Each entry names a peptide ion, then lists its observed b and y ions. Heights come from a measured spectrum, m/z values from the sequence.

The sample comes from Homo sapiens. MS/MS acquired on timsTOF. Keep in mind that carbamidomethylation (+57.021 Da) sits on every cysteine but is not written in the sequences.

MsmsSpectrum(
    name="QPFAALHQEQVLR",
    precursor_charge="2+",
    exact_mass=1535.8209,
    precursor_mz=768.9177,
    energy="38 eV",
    msms={288.203: (9999, "y2"), 373.187: (8988, "b3"), 515.330: (7157, "y4"), 628.345: (7065, "b6"), 644.373: (9726, "y5"), 765.404: (6513, "b7"), 772.431: (4953, "y6"), 893.463: (7704, "b8"), 909.490: (8070, "y7"), 1022.574: (8349, "y8"), 1093.611: (3393, "y9"), 1311.717: (6327, "y11")}
)

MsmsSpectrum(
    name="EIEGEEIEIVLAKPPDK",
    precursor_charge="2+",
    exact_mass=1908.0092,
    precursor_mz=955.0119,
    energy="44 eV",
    msms={456.245: (9999, "y4"), 655.377: (2066, "y6"), 687.283: (7519, "b6"), 768.461: (3222, "y7"), 800.367: (4792, "b7"), 1042.494: (4792, "b9"), 1141.562: (6445, "b10"), 1254.646: (3056, "b11")}
)

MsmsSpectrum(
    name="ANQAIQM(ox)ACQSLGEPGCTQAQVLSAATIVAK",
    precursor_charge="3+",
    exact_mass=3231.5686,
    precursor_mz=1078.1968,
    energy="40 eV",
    msms={385.183: (6874, "b4"), 430.302: (8280, "y4"), 498.267: (9296, "b5"), 550.837: (8593, "y11^2"), 602.387: (7499, "y6"), 626.326: (3125, "b6"), 650.385: (4687, "y13^2"), 673.424: (6874, "y7"), 700.909: (7577, "y14^2"), 760.456: (5390, "y8"), 773.361: (7343, "b7"), 844.398: (2812, "b8"), 857.961: (9999, "y17^2"), 873.540: (2968, "y9"), 950.993: (3281, "y19^2"), 1004.429: (5078, "b9"), 1051.052: (8827, "y21^2"), 1100.667: (2109, "y11"), 1132.487: (5390, "b10"), 1219.519: (4687, "b11"), 1299.763: (4687, "y13"), 1400.811: (3437, "y14"), 1518.667: (3593, "b14")}
)

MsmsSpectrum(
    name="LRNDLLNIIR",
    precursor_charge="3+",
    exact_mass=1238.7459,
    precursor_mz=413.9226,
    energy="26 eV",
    msms={384.235: (3703, "b3"), 401.287: (4140, "y3"), 499.262: (9999, "b4"), 515.330: (4309, "y4"), 612.346: (4780, "b5"), 628.414: (1549, "y5"), 725.430: (1852, "b6"), 839.473: (2895, "b7")}
)

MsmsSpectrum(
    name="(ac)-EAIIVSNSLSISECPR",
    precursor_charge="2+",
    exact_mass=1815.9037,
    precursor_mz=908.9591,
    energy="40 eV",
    msms={272.172: (7216, "y2"), 469.266: (6840, "b4"), 761.361: (8344, "y6"), 769.409: (9999, "b7"), 1056.557: (5561, "b10"), 1162.552: (8193, "y10"), 1385.716: (3608, "b13")}
)